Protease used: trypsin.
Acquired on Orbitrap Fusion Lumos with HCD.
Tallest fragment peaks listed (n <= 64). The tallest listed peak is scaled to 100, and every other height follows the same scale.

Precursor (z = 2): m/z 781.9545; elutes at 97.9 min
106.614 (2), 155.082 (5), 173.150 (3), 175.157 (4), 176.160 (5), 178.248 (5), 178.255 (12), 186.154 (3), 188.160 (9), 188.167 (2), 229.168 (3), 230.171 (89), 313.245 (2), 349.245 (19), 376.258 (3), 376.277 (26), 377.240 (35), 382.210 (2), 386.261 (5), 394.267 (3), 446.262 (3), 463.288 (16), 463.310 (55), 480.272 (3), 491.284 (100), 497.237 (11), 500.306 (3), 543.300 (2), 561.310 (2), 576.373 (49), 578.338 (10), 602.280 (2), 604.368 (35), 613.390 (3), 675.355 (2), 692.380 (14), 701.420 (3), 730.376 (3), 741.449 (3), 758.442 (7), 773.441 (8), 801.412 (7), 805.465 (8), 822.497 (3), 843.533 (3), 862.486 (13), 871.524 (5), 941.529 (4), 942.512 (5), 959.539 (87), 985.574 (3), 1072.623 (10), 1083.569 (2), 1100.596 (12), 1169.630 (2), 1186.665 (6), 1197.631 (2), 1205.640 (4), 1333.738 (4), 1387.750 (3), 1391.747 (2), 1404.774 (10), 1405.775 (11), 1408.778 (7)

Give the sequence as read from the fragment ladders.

The 2+ precursor ion, m/z 781.9545, has neutral mass 1561.894 Da.

y ladder, read from the C-terminal end, beginning with water plus a proton (19.018):
y1 376.277: +357.259 = K(+229.16)
y2 463.310: +87.033 = S
y3 578.338: +115.028 = D
y4 692.380: +114.042 = N
y5 805.465: +113.085 = L/I
y6 862.486: +57.021 = G
y7 959.539: +97.053 = P
y8 1072.623: +113.084 = L/I
y9 1186.665: +114.042 = N
What remains between the final y ion and the whole peptide (MH+)? 376.24 = F with the terminal +229.16

Start at 1.007 (a proton) and follow the b series from the N-terminus:
b1 377.240: +376.233 = F with the terminal +229.16
b2 491.284: +114.044 = N
b3 604.368: +113.084 = L/I
b4 701.420: +97.052 = P
b5 758.442: +57.022 = G
b6 871.524: +113.082 = L/I
b7 985.574: +114.050 = N
b8 1100.596: +115.022 = D
Step from the final b ion to the whole peptide (MH+ - H2O): 444.30 = possibly K(+229.16) + S (order not shown)

Answer: the peptide is (tmt)-FNLPGLNDSK(tmt), with calculated mass 1561.887 Da. These steps cannot tell L from I.

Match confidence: high, 99%
Interpreted peaks: 155.082 is internal PG; 230.171 is whole tag; 349.245 is a1+; 376.277 is y1+; 377.240 is b1+; 382.210 is internal NLPG; 463.288 is a2+; 463.310 is y2+; 480.272 is y7++; 491.284 is b2+; 497.237 is internal PGLND; 561.310 is y3-NH3+; 576.373 is a3+; 578.338 is y3+; 604.368 is b3+; 675.355 is y4-NH3+; 692.380 is y4+; 701.420 is b4+; 758.442 is b5+; 773.441 is parent-NH3++; 805.465 is y5+; 843.533 is a6+; 862.486 is y6+; 871.524 is b6+; 941.529 is y7-H2O+; 942.512 is y7-NH3+; 959.539 is y7+; 985.574 is b7+; 1072.623 is y8+; 1083.569 is b8-NH3+; 1100.596 is b8+; 1186.665 is y9+